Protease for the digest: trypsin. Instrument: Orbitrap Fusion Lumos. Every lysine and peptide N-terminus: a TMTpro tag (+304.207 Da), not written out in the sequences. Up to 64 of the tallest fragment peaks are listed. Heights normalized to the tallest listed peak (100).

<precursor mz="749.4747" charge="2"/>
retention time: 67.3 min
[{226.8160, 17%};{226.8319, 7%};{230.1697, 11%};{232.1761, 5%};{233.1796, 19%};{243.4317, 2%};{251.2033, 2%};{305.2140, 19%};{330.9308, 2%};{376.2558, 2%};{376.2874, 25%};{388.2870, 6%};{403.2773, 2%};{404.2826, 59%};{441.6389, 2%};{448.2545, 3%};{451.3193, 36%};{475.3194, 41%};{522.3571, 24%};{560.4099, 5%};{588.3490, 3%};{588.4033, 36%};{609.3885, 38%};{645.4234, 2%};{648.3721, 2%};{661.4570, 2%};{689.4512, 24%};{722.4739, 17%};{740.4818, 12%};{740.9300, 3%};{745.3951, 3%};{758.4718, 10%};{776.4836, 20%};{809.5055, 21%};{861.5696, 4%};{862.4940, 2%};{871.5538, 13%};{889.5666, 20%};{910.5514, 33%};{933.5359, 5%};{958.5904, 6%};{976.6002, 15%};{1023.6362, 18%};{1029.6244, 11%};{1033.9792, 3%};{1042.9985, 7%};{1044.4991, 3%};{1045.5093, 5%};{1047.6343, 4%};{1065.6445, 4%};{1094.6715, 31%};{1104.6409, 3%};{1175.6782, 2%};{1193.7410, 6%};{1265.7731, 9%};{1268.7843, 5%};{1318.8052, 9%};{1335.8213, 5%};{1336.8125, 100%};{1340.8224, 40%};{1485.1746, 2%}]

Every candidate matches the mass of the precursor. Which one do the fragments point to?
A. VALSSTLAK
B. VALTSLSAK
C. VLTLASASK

(B)
b and y ions with a match: 10 for A, 16 for B and 6 for C.

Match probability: 99%
Annotated peaks:
- b1, 404.2826
- b2, 475.3194
- y3, 609.3885
- b3, 588.4033
- y1, 451.3193
- y6, 910.5514
- y8, 1094.6715
- a1, 376.2874
- y2, 522.3571
- b4, 689.4512
- y5, 809.5055
- b6, 889.5666
- b5, 776.4836
- whole tag, 305.2140
- y7, 1023.6362
- y4, 722.4739
- b7, 976.6002
- b6-H2O, 871.5538
- b8-H2O, 1029.6244
- b5-H2O, 758.4718
- b7-H2O, 958.5904
- a3, 560.4099
- b8, 1047.6343
- a6, 861.5696
- a4, 661.4570